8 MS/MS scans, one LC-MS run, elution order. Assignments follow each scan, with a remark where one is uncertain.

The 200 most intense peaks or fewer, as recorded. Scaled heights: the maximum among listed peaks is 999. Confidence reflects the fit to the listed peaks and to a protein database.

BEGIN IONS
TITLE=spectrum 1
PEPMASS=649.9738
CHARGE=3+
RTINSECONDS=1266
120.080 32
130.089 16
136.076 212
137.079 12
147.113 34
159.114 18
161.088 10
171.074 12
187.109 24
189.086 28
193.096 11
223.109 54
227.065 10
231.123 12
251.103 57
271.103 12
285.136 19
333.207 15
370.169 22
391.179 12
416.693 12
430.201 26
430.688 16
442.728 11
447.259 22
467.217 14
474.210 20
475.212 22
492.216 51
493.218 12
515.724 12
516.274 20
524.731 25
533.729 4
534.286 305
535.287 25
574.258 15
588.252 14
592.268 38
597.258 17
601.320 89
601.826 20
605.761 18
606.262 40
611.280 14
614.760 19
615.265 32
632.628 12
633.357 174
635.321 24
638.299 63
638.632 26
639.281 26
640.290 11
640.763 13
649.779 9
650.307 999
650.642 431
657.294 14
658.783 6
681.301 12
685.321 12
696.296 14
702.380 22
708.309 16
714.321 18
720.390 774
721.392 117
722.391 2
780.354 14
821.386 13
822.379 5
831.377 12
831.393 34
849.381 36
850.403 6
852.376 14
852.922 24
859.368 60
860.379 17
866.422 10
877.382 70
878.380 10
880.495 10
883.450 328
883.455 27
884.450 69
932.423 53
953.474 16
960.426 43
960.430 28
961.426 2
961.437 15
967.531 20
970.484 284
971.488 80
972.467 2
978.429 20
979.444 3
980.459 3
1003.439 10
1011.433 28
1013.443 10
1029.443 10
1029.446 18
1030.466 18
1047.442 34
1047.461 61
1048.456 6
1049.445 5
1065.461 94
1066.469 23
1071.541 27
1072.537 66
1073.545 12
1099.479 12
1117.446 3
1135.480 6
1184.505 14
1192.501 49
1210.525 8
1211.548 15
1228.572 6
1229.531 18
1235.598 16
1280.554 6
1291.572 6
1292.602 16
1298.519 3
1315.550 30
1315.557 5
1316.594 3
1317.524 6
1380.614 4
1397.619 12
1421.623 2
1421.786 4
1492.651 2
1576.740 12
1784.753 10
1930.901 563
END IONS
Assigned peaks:
y7+: 720.39
y8+: 883.45
y5+: 534.29
y9+: 970.48
imm Y: 136.08
y6+: 633.36
y7+ isotope: 721.39
b9+: 1065.46
y9+ isotope: 971.49
b7+: 877.38
y8+ isotope: 884.45
b9-H2O+: 1047.46
b7-H2O+: 859.37
SY internal: 251.10
SY-CO internal: 223.11
b4-H2O+: 492.22
b8-H2O+: 960.43
b10-NH3++: 606.26
a7+: 849.38
y1+: 147.11
imm F: 120.08
b11+: 1315.55
TS internal: 189.09
y10+: 1071.54
b5-H2O+: 639.28
y5+ isotope: 535.29
b9-NH3++: 524.73
SV internal: 187.11
b9+ isotope: 1066.47
y7-H2O+: 702.38
y4+: 447.26
y5-H2O+: 516.27
b8+: 978.43
HF internal: 285.14
b10++: 614.76
b10-H2O++: 605.76
SV-CO internal: 159.11
b6+: 714.32
b7-H2O+ isotope: 860.38
b7-NH3++: 430.69
y9-NH3+: 953.47
y1-NH3+: 130.09
b8-H2O+ isotope: 961.44
y3+: 333.21
b5+: 657.29
b6-H2O+: 696.30
TS-H2O internal: 171.07
imm Y isotope: 137.08
b12-NH3+: 1397.62
b4-H2O+ isotope: 493.22
b5-H2O+ isotope: 640.29
TS-CO internal: 161.09
b2-H2O+: 227.07
y8-NH3+: 866.42
b16-NH3+: 1784.75
b7+ isotope: 878.38
b10-H2O+: 1210.53
b9-H2O+ isotope: 1048.46
b9-H2O+ 2nd isotope: 1049.45
b11-NH3+: 1298.52
b8+ isotope: 979.44
y7+ 2nd isotope: 722.39
b8-H2O+ isotope: 961.43
Likeliest peptide: EDKHFGYTSYSVSNSVK, probability 0.99
Mass error: -0.7 ppm
Protein match: Cathepsin B (Ctsb, P10605)

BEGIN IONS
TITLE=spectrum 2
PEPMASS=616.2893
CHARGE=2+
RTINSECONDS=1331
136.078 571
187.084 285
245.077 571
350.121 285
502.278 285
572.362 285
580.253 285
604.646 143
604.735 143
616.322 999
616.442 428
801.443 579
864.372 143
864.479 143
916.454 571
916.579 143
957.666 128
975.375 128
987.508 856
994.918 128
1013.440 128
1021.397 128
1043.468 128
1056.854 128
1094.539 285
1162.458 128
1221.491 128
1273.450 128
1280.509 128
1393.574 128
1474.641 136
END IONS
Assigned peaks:
y10+: 987.51
y8+: 801.44
b2+: 245.08
y9+: 916.45
Likeliest peptide: DEADADLINAGK, probability 0.85
Mass error: -7.1 ppm
Protein match: Succinyl-CoA:3-ketoacid coenzyme A transferase 1, mitochondrial (Oxct1, Q9D0K2)

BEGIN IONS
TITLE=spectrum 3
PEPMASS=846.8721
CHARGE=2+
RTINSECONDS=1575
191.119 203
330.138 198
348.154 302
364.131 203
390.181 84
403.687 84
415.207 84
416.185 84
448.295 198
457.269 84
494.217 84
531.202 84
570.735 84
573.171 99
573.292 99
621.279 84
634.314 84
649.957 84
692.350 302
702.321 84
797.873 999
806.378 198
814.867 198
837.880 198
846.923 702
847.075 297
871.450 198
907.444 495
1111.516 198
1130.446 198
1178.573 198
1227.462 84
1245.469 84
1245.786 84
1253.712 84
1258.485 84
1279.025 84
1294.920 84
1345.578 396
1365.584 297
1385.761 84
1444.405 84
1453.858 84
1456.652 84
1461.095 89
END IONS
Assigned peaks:
y8+: 907.44
y12+: 1345.58
b3+: 348.15
y6+: 692.35
a2+: 191.12
b3-H2O+: 330.14
y7+: 806.38
precursor-CH4SO++: 814.87
precursor-H2O++: 837.88
y10+: 1111.52
b10+: 1130.45
y7++: 403.69
y11-NH3++: 621.28
b11-H2O+: 1227.46
b11+: 1245.47
y13-H2O+: 1456.65
Likeliest peptide: FAESM[Oxidation]GFTNEDLSTK, probability 0.99
Mass error: -3.1 ppm
Protein match: N(4)-(beta-N-acetylglucosaminyl)-L-asparaginase (Aga, Q64191)

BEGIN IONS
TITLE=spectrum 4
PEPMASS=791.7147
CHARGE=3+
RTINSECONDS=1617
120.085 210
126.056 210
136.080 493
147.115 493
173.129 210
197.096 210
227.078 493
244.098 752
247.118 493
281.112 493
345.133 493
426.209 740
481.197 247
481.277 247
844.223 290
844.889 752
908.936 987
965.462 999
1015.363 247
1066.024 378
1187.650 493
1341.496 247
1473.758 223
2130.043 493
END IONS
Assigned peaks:
y17++: 965.46
y16++: 908.94
b2+: 244.10
y15++: 844.89
b4-H2O+: 426.21
y1+: 147.12
b3+: 345.13
y10+: 1187.65
y19+: 2130.04
y13+: 1473.76
Likeliest peptide: DQTVIQNTDGNNNEAWAKNLK, probability 0.90
Mass error: -5.6 ppm
Protein match: Serotransferrin (TF, Q29443)

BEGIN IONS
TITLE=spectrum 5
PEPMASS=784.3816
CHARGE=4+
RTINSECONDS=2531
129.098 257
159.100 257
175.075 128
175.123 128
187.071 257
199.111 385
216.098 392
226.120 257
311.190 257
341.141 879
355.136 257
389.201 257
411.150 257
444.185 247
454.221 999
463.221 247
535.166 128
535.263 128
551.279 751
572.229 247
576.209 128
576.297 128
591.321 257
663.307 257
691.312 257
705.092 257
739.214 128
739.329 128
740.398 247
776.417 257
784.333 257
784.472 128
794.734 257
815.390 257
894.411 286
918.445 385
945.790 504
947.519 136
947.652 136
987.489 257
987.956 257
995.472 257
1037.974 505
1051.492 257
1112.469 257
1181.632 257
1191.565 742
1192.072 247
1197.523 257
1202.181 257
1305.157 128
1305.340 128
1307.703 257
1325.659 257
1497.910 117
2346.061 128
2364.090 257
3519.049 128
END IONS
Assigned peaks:
PEN internal: 341.14
PENLP internal: 551.28
y21++: 1191.57
y18++: 1037.97
y25+++: 945.79
y15++: 894.41
b2+: 187.07
y11++: 663.31
y21+++: 794.73
y17++: 987.49
y10+: 1197.52
y11+: 1325.66
y21-H2O+: 2364.09
y21++ isotope: 1192.07
b9+: 947.52
y23++: 1305.16
Likeliest peptide: DAIPENLPPLTADFAEDKDVCKNYQEAK, probability 0.90
Mass error: +1.9 ppm
Protein match: Albumin (ALB, P02769)

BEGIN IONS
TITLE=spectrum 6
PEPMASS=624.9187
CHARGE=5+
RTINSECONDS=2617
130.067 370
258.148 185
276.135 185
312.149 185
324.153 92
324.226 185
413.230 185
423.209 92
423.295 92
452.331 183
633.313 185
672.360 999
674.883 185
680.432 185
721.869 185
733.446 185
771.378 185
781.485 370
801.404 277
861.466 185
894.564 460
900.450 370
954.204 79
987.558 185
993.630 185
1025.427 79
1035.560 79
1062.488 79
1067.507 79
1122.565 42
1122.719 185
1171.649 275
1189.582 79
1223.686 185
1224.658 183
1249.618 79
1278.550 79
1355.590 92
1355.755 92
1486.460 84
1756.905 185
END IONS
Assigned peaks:
y10+: 1171.65
b11++: 633.31
y13++: 721.87
b8+: 861.47
y8+: 987.56
y16+: 1756.91
b20++: 1067.51
b21-H2O++: 1122.57
Likeliest peptide: DKNHPAVVMWSVANEPSSALKPAAYYFK, probability 0.60

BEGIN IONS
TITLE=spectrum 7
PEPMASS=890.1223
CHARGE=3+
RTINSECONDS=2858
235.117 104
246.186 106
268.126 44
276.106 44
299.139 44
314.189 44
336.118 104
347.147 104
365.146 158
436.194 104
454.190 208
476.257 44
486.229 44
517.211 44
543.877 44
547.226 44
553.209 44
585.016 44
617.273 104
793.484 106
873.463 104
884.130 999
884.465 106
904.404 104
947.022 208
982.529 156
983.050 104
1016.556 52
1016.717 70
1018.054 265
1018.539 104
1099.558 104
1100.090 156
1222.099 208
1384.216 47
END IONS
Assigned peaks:
precursor-H2O+++: 884.13
y18++: 1018.05
b5-NH3+: 454.19
y16++: 947.02
y22++: 1222.10
y17++: 982.53
y2+: 246.19
y7+: 793.48
precursor-H2O+++ isotope: 884.47
b6-NH3+: 617.27
y15++: 873.46
y18++ isotope: 1018.54
y19++: 1099.56
Likeliest peptide: QPSSAYAAFNNRPPSTWLTAYVVK, probability 0.90
Mass error: +0.2 ppm
Protein match: Complement C3 (C3, P01027)

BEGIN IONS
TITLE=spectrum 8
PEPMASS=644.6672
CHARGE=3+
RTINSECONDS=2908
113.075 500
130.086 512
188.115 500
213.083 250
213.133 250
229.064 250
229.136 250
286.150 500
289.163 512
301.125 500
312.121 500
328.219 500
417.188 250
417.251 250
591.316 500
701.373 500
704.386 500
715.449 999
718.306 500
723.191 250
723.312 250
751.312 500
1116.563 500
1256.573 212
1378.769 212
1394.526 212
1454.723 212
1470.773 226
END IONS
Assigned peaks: -
Likeliest peptide: no peptide assigned

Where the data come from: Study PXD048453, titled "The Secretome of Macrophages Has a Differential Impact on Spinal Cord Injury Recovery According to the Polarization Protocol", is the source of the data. This one is from Mus musculus. Enzyme: trypsin. Spectrometer: TripleTOF 6600.